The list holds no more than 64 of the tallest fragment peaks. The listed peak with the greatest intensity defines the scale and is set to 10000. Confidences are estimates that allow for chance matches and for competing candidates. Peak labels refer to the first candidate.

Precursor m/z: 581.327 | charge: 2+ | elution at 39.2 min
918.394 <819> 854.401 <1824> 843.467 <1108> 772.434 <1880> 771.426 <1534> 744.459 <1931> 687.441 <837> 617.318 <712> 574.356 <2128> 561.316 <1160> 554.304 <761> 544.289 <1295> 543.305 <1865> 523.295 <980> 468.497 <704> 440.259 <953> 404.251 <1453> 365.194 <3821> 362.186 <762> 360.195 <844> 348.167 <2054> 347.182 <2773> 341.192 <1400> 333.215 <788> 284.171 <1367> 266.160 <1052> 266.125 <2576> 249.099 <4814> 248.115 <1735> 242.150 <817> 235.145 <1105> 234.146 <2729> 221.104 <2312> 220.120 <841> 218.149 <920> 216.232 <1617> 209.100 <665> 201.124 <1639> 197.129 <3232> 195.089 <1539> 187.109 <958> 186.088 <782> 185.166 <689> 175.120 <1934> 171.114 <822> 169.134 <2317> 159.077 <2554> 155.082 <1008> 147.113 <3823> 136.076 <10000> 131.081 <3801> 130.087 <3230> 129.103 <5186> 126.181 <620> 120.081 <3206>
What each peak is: {"y1": 147.113, "y2": 234.146, "y3": 333.215, "y4": 404.251, "y6": 574.356, "y7": 687.441, "y8": 744.459, "b2": 159.077, "y1-H2O": 129.103, "y1-NH3": 130.087, "a2": 131.081, "int(GLA)": 242.150}
Potential peptides:
  SATGTGIGLAVSK	99%
Calculated mass: 1160.6401 Da
Intensity explained: 28%
Bond coverage: 8 of 12
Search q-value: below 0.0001
Organism: Proteus mirabilis
Likely interfering peptide: QHVPVYVSDEM(+15.99)VGHK, 3+, precursor 580.95. Ions: b2 266.125, y2 284.171, y3 341.192, b3 365.194, y4 440.259, b5 561.316, y8 918.394

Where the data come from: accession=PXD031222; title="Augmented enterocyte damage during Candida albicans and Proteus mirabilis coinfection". The study covers Candida albicans and Proteus mirabilis HI4320. The sample: strain: HI4320; medium: KBM cell culture medium; treatment: none (unconditioned medium); time: 5 h. The digest was prepared with trypsin. Acquired on Q Exactive HF.